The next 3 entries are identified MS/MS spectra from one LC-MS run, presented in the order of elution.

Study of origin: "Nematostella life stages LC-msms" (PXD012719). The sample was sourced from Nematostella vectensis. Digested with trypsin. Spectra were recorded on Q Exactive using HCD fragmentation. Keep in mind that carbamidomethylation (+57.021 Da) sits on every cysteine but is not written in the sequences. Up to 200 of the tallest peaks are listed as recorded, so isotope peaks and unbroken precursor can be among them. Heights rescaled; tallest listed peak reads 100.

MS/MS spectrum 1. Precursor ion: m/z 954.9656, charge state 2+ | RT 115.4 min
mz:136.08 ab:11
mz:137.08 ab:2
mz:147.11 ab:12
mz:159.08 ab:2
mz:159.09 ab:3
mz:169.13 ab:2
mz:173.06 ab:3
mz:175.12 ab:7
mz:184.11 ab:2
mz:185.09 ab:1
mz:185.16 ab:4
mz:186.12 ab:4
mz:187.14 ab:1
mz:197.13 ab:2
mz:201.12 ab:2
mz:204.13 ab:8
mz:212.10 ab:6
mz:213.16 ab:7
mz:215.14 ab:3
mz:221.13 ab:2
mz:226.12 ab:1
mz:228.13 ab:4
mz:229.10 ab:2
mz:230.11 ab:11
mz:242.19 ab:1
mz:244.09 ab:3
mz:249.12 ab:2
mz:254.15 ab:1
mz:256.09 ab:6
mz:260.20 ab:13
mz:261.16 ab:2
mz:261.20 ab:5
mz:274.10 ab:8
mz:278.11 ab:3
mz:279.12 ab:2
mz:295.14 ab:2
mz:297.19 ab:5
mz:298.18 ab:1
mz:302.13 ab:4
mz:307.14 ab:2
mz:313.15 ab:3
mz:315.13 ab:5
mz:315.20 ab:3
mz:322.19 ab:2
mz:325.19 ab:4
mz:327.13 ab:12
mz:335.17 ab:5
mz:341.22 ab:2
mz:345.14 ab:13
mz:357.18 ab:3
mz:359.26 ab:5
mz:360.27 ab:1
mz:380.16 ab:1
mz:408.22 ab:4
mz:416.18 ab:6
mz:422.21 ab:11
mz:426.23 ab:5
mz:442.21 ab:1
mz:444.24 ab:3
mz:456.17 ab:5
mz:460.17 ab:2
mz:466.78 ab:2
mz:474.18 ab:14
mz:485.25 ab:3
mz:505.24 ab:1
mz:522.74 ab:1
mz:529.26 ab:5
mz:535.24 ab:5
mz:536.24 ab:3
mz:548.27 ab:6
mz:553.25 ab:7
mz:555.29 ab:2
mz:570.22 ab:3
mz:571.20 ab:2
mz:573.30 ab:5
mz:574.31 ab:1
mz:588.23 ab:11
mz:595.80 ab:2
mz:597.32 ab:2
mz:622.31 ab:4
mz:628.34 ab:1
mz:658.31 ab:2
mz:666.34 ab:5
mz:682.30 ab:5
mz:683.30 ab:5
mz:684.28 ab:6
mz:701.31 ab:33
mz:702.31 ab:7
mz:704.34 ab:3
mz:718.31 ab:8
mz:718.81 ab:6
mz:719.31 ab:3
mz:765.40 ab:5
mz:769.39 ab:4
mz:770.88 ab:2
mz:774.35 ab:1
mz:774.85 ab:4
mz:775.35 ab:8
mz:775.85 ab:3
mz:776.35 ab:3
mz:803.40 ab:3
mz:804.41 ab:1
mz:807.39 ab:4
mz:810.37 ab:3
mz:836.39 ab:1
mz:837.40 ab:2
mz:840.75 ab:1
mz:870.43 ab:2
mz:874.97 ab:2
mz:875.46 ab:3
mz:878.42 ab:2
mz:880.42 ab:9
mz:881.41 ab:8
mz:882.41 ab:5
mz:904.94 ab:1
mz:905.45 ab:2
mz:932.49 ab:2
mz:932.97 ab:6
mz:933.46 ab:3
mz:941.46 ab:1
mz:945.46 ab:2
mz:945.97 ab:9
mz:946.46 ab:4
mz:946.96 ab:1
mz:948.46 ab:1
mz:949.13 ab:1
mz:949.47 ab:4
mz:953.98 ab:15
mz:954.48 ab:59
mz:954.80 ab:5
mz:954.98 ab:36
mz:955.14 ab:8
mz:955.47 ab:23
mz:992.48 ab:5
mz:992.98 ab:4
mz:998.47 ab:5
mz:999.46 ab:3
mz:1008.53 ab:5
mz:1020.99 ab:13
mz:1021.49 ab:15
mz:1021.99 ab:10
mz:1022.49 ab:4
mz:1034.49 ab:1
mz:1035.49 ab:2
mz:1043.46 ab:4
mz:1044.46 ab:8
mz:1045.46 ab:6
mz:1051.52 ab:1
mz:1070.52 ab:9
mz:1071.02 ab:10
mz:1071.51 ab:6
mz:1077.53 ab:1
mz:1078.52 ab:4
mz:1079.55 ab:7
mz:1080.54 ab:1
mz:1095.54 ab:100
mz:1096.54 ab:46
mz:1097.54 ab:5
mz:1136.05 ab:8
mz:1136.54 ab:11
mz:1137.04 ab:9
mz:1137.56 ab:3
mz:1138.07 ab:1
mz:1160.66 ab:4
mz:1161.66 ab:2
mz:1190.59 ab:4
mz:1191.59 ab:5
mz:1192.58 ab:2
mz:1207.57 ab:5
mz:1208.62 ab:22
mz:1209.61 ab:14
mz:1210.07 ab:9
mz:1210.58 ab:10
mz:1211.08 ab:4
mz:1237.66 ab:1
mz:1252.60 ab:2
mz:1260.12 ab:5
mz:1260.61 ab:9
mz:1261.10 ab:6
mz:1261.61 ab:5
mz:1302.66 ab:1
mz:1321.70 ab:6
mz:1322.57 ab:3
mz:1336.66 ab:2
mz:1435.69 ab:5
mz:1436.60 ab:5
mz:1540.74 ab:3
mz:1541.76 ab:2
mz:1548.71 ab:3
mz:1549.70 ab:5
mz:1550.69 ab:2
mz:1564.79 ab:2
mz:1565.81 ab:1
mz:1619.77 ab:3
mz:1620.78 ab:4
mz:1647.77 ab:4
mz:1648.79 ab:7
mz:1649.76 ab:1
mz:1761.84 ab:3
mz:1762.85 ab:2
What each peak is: 175.12 [y1 +R] | 322.19 [y2 +F] | 485.25 [y3 +Y] | 622.31 [y4 +H] | 870.43 [y6 +TF] | 941.46 [y7 +A] | 1095.54 [y9 +PG] | 548.27 [y9++] | 1208.62 [y10 +L] | 1321.70 [y11 +L] | 1564.79 [y13 +EN] | 173.06 [b1 +[+43.0058]-E] | 274.10 [b2 +T] | 345.14 [b3 +A] | 474.18 [b4 +E] | 588.23 [b5 +N] | 701.31 [b6 +L] | 1077.53 [y9-H2O] | 1191.59 [y10-NH3] | 256.09 [b2-H2O] | 327.13 [b3-H2O] | 456.17 [b4-H2O] | 570.22 [b5-H2O] | 571.20 [b5-NH3] | 684.28 [b6-NH3] | 212.10 [internal GAT-H2O] | 221.13 [internal TF-CO] | 226.12 [internal PGA] | 228.13 [internal NL] | 230.11 [internal GAT] | 244.09 [internal EN] | 249.12 [internal TF] | 302.13 [internal TAE] | 315.13 [internal AEN] | 341.22 [internal NLL] | 357.18 [internal ENL] | 416.18 [internal TAEN] | 136.08 [imm Y] | 137.08 [imm Y isotope] | 702.31 [b6 isotope] | 1096.54 [y9 isotope] | 1097.54 [y9 2nd isotope] | 1192.58 [y10-NH3 isotope] | 1565.81 [y13 isotope]
Top candidate: [+43.0058]-ETAENLLPGATFHYFR
Certainty: strong, 90%
Modifications: carbamylation on the N-terminus
Order taken from the database: P8-G9, T11-F12

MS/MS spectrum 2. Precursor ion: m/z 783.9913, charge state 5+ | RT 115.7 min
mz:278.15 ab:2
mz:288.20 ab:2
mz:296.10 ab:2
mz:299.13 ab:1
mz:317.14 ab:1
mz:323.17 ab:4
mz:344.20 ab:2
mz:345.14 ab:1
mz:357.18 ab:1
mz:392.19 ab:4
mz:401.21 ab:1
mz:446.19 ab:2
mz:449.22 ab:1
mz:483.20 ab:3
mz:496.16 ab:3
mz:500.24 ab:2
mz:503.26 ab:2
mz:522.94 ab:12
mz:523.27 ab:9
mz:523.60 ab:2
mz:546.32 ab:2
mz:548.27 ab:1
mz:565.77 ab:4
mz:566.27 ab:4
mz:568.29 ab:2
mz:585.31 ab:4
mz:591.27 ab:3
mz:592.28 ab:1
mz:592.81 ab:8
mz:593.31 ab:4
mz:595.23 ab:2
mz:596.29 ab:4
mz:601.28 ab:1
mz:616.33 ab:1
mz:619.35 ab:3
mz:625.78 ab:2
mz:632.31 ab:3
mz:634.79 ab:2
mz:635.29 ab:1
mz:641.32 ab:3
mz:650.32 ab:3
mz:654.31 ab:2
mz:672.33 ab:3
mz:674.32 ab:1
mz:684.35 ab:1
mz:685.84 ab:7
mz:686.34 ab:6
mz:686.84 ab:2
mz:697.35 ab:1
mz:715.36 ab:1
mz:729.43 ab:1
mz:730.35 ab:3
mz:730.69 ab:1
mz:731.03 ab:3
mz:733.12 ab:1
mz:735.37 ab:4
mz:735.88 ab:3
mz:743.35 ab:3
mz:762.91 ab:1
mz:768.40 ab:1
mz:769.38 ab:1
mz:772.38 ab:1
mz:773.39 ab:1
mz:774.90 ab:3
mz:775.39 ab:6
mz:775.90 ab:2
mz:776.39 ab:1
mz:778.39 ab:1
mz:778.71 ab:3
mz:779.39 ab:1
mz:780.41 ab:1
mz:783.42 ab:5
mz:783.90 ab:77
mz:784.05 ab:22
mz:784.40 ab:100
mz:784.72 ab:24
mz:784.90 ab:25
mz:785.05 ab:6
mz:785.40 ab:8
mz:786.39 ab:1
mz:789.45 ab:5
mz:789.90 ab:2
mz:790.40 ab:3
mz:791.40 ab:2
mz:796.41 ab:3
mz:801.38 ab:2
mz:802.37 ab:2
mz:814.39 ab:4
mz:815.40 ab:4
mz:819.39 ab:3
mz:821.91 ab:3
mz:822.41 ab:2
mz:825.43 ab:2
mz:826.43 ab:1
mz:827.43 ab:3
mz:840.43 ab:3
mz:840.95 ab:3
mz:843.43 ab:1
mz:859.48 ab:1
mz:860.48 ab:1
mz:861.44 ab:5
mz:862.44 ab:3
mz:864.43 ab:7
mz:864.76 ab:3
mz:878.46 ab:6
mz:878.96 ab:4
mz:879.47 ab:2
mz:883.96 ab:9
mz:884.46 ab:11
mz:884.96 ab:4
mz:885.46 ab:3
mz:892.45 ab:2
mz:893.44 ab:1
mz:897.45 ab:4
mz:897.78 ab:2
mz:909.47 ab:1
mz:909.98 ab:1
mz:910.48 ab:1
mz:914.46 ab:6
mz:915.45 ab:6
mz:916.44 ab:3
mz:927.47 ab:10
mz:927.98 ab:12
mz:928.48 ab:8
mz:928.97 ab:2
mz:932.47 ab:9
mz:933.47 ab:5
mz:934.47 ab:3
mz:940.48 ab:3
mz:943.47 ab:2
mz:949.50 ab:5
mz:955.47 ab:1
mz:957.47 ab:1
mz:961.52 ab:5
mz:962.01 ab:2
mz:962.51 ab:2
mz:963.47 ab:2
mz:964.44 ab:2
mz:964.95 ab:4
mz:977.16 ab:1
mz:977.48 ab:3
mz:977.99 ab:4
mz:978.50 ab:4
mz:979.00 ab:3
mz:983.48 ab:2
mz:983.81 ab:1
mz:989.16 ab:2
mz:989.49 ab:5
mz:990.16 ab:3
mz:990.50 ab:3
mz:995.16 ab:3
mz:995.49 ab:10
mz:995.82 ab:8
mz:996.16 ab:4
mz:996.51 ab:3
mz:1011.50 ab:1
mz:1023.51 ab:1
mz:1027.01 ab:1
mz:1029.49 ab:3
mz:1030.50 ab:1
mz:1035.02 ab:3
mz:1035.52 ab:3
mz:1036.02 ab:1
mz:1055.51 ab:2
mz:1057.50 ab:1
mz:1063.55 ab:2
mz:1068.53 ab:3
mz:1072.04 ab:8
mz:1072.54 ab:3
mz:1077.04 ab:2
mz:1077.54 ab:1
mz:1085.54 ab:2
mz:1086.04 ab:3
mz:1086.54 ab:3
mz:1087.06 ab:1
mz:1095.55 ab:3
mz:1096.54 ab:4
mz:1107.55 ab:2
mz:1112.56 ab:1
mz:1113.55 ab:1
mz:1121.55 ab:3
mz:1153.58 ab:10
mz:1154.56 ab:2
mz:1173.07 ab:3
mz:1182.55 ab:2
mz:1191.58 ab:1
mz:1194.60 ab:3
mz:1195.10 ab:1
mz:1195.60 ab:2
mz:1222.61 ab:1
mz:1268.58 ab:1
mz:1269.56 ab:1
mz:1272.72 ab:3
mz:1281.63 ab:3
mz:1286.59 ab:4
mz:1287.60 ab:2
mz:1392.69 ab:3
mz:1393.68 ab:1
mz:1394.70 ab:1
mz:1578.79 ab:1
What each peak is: 697.35 [y5] | 592.81 [y10++] | 650.32 [y11++ +D] | 685.84 [y12++ +A] | 735.37 [y13++ +V] | 522.94 [y14+++ +P] | 840.43 [y15++ +I] | 883.96 [y16++ +S] | 927.47 [y17++ +S] | 1035.02 [y19++ +NT] | 1085.54 [y20++ +T] | 1194.60 [y22++ +FA] | 995.16 [y27+++] | 790.40 [b7] | 861.44 [b8 +A] | 932.47 [b9 +A] | 1281.63 [y11-H2O] | 774.90 [y14-H2O++] | 775.39 [y14-NH3++] | 1077.04 [y20-NH3++] | 344.20 [b3-H2O] | 772.38 [b7-H2O] | 843.43 [b8-H2O] | 914.46 [b9-H2O] | 299.13 [internal TNT-H2O] | 317.14 [internal TNT] | 323.17 [internal PPQ] | 483.20 [internal PPQC] | 596.29 [internal PPQCI] | 743.35 [internal PPQCIF] | 523.27 [y14+++ isotope] | 523.60 [y14+++ 2nd isotope] | 593.31 [y10++ isotope] | 686.34 [y12++ isotope] | 686.84 [y12++ 2nd isotope] | 735.88 [y13++ isotope] | 773.39 [b7-H2O isotope] | 775.90 [y14-NH3++ isotope] | 791.40 [b7 isotope] | 862.44 [b8 isotope] | 884.46 [y16++ isotope] | 884.96 [y16++ 2nd isotope] | 885.46 [y16++ 3rd isotope] | 927.98 [y17++ isotope] | 928.48 [y17++ 2nd isotope] | 933.47 [b9 isotope] | 934.47 [b9 2nd isotope] | 995.49 [y27+++ isotope] | 995.82 [y27+++ 2nd isotope] | 996.16 [y27+++ 3rd isotope] | 1035.52 [y19++ isotope] | 1036.02 [y19++ 2nd isotope] | 1077.54 [y20-NH3++ isotope] | 1086.04 [y20++ isotope] | 1086.54 [y20++ 2nd isotope] | 1195.10 [y22++ isotope] | 1195.60 [y22++ 2nd isotope]
Top candidate: LFTALDEAAPPQCIFATNTSSIPVADISSVTNRHDR isolated at M+1
Certainty: strong, 85%
Modifications: only the fixed ones
Order taken from the database: L1-E7, P10-I14, F15-A16, N18-T19, I27-T31, N32-R36

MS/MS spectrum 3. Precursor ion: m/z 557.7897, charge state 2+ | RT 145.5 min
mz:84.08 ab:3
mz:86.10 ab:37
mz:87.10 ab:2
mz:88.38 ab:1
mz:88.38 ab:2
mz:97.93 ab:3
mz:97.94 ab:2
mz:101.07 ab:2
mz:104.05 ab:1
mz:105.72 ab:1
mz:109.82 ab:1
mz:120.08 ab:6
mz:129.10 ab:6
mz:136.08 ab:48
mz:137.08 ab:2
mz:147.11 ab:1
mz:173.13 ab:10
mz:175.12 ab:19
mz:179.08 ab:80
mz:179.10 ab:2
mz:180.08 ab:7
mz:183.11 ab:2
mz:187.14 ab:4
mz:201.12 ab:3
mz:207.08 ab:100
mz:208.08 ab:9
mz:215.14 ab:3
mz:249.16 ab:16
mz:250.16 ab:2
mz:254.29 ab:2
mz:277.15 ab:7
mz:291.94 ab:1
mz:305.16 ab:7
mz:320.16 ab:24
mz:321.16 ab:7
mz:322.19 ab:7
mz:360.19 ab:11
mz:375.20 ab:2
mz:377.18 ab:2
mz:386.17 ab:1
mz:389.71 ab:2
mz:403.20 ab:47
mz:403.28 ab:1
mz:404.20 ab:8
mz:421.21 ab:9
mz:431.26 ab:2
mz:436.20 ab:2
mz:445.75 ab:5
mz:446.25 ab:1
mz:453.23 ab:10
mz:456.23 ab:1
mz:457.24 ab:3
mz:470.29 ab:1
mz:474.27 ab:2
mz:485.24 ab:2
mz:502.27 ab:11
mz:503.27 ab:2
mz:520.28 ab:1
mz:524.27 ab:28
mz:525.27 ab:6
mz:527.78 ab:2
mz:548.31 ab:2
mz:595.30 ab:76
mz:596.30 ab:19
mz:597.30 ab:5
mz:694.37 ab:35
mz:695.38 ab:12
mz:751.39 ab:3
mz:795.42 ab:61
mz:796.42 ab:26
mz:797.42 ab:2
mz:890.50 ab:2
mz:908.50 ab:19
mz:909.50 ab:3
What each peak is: 175.12 [y1 +R] | 322.19 [y2 +F] | 453.23 [y3 +M] | 524.27 [y4 +A] | 595.30 [y5 +A] | 694.37 [y6 +V] | 795.42 [y7 +T] | 908.50 [y8 +L] | 207.08 [b1 +[+43.0058]-Y] | 320.16 [b2 +L] | 421.21 [b3 +T] | 520.28 [b4 +V] | 305.16 [y2-NH3] | 436.20 [y3-NH3] | 890.50 [y8-H2O] | 445.75 [y8-H2O++] | 403.20 [b3-H2O] | 502.27 [b4-H2O] | 179.08 [a1] | 173.13 [internal TV-CO] | 183.11 [internal TV-H2O] | 187.14 [internal LT-CO] | 201.12 [internal TV] | 215.14 [internal LT] | 86.10 [imm L/I] | 104.05 [imm M] | 120.08 [imm F] | 136.08 [imm Y] | 87.10 [imm L/I isotope] | 137.08 [imm Y isotope] | 180.08 [a1 isotope] | 208.08 [b1 isotope] | 321.16 [b2 isotope] | 404.20 [b3-H2O isotope] | 446.25 [y8-H2O++ isotope] | 503.27 [b4-H2O isotope] | 525.27 [y4 isotope] | 596.30 [y5 isotope] | 597.30 [y5 2nd isotope] | 695.38 [y6 isotope] | 796.42 [y7 isotope] | 797.42 [y7 2nd isotope] | 909.50 [y8 isotope]
Top candidate: [+43.0058]-YLTVAAMFR
Certainty: strong, 90%
Modifications: carbamylation on the N-terminus
Order taken from the database: none